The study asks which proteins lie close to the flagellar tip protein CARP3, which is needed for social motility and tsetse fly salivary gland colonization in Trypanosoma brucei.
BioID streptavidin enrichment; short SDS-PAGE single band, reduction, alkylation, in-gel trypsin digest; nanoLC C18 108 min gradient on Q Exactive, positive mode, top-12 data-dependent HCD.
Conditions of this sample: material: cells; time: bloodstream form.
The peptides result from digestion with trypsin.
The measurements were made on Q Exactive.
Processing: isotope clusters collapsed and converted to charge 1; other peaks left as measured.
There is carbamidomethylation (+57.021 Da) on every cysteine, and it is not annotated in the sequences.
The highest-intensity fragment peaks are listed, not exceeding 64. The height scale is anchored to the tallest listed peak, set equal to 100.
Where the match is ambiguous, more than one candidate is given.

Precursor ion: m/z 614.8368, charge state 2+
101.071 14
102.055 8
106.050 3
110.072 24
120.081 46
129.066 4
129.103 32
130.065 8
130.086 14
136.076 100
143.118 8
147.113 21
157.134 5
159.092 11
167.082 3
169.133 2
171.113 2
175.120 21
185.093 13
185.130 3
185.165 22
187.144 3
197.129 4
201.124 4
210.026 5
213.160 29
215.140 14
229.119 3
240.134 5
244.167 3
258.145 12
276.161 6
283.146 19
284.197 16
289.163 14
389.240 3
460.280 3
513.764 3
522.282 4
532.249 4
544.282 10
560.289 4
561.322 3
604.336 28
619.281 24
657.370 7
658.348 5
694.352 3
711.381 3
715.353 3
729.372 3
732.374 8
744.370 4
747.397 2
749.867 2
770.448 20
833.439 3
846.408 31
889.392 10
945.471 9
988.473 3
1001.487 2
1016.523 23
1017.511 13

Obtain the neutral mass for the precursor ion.
Take the m/z, subtract 1.00728, multiply what remains by 2, and you get 1227.659 Da.

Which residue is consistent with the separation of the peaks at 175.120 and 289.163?
A gap of 114.043 fits asparagine (N), residue mass 114.043.

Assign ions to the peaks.
175.120 is y1; 289.163 is y2; 532.249 is y5; 619.281 is y6; 846.408 is y8; 945.471 is y9; 1016.523 is y10; 213.160 is b2; 284.197 is b3; 185.165 is a2; 240.134 is internal-LSG-18; 258.145 is internal-LSG

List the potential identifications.
1. VLAVNLSGADNR, very high